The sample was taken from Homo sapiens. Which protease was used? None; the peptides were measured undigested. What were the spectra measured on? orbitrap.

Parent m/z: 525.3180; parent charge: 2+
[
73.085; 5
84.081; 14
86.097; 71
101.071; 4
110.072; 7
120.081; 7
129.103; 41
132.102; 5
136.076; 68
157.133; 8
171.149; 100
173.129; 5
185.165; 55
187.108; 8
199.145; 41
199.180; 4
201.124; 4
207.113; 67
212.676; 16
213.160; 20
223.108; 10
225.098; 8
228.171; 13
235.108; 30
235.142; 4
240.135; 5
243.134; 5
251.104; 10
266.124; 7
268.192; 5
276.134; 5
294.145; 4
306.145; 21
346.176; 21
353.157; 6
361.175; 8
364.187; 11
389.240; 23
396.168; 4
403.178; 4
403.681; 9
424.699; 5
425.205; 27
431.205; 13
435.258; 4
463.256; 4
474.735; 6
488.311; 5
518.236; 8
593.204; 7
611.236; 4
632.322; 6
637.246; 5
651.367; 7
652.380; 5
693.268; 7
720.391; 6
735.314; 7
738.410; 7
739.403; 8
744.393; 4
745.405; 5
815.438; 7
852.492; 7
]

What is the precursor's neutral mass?
It comes to 1048.621 Da, via (m/z − 1.00728) × 2.

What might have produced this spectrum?
VVLSYVKEI [0.99]

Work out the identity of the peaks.
132.102 is y1 | 389.240 is y3 | 488.311 is y4 | 651.367 is y5 | 738.410 is y6 | 199.145 is b2 | 243.134 is y2-H2O | 720.391 is y6-H2O | 171.149 is a2 | 346.176 is int LSY-H2O | 364.187 is int LSY | 463.256 is int VLSY | 84.081 is imm. K-NH3 | 86.097 is imm. L/I | 136.076 is imm. Y

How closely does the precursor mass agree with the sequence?
Since the calculated m/z is 525.3157, the error works out to +4.4 ppm.

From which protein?
Vacuolar protein sorting-associated protein 41 homolog (VPS41, P49754), residues 282 to 290.

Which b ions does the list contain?
b2.